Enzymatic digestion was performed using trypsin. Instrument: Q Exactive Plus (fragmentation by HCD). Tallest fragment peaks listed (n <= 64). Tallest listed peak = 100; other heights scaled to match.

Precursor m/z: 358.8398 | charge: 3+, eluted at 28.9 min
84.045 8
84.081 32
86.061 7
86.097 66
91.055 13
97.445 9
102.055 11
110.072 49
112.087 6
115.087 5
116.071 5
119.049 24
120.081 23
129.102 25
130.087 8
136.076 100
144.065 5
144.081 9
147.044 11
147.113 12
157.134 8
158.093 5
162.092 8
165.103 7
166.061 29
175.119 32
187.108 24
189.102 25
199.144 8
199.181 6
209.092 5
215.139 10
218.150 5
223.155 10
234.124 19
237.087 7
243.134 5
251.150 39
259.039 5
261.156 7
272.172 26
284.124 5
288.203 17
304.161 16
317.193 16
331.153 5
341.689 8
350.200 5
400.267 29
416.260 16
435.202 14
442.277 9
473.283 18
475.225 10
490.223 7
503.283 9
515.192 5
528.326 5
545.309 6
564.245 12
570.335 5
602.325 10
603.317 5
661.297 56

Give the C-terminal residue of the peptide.
Lysine, i.e. K.

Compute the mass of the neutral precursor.
Taking the proton mass 1.00728 off the m/z and then multiplying by 3 gives 1073.498 Da.

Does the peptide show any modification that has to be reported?
Yes - carbamidomethylation on C7.

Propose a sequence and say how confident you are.
YIHPEGC[Carbamidomethyl]AK (confidence 99%)

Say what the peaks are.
{"84.045": "Imm-E-H2O", "84.081": "Imm-K-NH3", "86.097": "Imm-L/I", "102.055": "Imm-E", "110.072": "Imm-H", "129.102": "y1-H2O", "130.087": "y1-NH3", "136.076": "Imm-Y", "147.113": "y1", "218.150": "y2", "284.124": "internal PEG", "331.153": "y6(2+)", "435.202": "y4", "515.192": "internal PEGC[Carbamidomethyl]A", "564.245": "y5", "661.297": "y6"}

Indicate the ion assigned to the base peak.
m/z 136.076 represents Imm-Y, namely the immonium ion of tyrosine.

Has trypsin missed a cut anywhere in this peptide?
No site was missed.

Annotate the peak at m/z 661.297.
mz=661.297; ion=y6; description=the last 6 residues (PEGCAK), charge 1+

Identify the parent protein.
Myosin phosphatase Rho-interacting protein (Mprip, Q5SWZ5), residues 1172 to 1180.